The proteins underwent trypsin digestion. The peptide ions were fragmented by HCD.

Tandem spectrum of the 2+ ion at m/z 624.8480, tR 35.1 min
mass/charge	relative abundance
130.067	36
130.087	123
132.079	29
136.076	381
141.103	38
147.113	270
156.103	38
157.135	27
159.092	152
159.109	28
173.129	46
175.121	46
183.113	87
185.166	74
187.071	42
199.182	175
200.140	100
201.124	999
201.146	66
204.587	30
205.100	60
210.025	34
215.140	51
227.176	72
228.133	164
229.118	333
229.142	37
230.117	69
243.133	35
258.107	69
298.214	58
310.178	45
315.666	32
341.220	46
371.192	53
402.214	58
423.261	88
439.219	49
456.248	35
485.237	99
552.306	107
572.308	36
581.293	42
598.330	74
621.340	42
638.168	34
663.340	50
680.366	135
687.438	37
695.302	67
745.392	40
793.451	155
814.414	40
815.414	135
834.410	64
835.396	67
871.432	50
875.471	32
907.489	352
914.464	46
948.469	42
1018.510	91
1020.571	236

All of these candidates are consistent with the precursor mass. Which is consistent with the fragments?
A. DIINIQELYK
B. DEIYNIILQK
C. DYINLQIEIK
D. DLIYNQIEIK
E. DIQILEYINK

A, that is, DIINIQELYK.

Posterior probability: 99%
Peak assignments: [(130.087, "y1-NH3"), (136.076, "immonium Y"), (147.113, "y1"), (199.182, "int II-CO"), (200.140, "int IN-CO"), (201.124, "a2"), (215.140, "int EL-CO"), (227.176, "int II"), (228.133, "int IN"), (229.118, "b2"), (243.133, "int EL"), (310.178, "y2"), (341.220, "int IIN"), (371.192, "int IQE"), (423.261, "y3"), (439.219, "b4-NH3"), (456.248, "b4"), (485.237, "int NIQE"), (552.306, "y4"), (663.340, "y5-NH3"), (680.366, "y5"), (793.451, "y6"), (907.489, "y7"), (1020.571, "y8")]